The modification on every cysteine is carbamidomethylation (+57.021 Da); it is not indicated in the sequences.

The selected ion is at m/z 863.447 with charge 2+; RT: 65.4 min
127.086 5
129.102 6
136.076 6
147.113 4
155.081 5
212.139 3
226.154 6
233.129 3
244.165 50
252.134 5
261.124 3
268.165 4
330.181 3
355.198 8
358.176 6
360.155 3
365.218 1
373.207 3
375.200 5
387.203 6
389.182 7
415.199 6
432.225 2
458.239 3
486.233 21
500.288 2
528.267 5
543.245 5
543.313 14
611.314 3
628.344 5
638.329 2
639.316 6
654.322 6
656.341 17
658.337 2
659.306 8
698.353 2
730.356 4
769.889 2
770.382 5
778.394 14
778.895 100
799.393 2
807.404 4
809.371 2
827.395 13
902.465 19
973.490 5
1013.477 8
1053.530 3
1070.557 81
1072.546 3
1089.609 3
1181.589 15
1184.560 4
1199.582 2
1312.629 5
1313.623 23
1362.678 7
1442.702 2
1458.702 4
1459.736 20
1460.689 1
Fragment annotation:
147.113  y1 +K
244.165  y2 +P
373.207  y3 +E
543.313  y5 +GL
658.337  y6 +D
902.465  y8 +PF
973.490  y9 +A
1070.557  y10 +P
778.394  y14 2+
268.165  b3 +IGP
365.218  b4 +P
656.341  b6 +YQ
129.102  y1-H2O
226.154  y2-H2O
355.198  y3-H2O
1053.530  y10-NH3
1181.589  y11-NH3
769.889  y14-NH3 2+
638.329  b6-H2O
639.316  b6-NH3
807.404  b8-NH3
628.344  a6
127.086  internal-GP-CO
155.081  internal-GP
233.129  internal-PY-CO
252.134  internal-GPP
261.124  internal-PY
358.176  internal-PPY
360.155  internal-PFD
389.182  internal-PYQ
415.199  internal-GPPY
486.233  internal-PPYQ
654.322  internal-PPYQPA
659.306  internal-PFDGLE
136.076  immonium Y
Likeliest peptide: IGPPYQPAPFDGLEPK
Match confidence: 0.99
Other contenders: none
Modifications: none; Elemental formula: C82H120N18O23; Matched intensity: 59%; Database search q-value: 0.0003; Protein's organism: Sordaria macrospora; Measured neutral mass: 1724.879 Da; Cleavage: one end was not made by the enzyme; Residues the ladder does not order: I1-G2, Y5-Q6, P9-F10, G12-L13

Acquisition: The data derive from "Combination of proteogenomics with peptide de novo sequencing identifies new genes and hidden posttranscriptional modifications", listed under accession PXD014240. Sampled organism(s): Sordaria macrospora. Experimental condition: strain: R19027 (wild type); genotype: wild type; genome: PRJNA391581; material: mycelium; time: 7 days; medium: BMM liquid medium; method: trypsin digestion, pH 8. The digesting enzyme was trypsin.